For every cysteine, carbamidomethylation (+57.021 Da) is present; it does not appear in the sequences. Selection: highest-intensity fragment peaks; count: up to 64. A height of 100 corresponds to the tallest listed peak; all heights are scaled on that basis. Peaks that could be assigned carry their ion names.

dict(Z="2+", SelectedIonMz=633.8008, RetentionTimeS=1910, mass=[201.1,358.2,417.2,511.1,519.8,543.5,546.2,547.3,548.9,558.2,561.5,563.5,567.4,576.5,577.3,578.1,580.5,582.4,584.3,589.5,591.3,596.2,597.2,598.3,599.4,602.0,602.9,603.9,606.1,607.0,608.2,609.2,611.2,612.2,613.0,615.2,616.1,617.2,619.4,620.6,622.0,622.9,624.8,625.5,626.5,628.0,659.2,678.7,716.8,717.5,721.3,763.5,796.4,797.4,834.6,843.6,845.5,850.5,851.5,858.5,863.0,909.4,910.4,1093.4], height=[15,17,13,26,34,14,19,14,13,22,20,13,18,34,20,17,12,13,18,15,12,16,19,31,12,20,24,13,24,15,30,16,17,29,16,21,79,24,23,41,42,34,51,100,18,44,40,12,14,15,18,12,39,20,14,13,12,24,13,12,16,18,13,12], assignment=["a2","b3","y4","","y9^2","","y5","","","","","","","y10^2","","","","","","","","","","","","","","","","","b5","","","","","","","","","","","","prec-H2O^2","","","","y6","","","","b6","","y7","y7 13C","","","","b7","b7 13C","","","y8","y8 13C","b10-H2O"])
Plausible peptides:
* DIELHLESSSH [99%]
PTMs: none
Elemental formula: C53H83N15O21
Calculated mass: 1265.5888 Da
Explained intensity: 28%
Precursor neutral mass: 1265.587 Da
Specificity: one end was not made by the enzyme

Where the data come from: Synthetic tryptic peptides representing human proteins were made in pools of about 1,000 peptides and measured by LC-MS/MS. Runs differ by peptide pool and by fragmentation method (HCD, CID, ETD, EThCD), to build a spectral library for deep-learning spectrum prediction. Recorded for this sample: run type: standard; material: synthetic tryptic peptide pool. Acquired on Orbitrap Fusion ETD with CID. Expect fragment mass errors of up to 0.5 m/z. Sample: chemically synthesised peptides.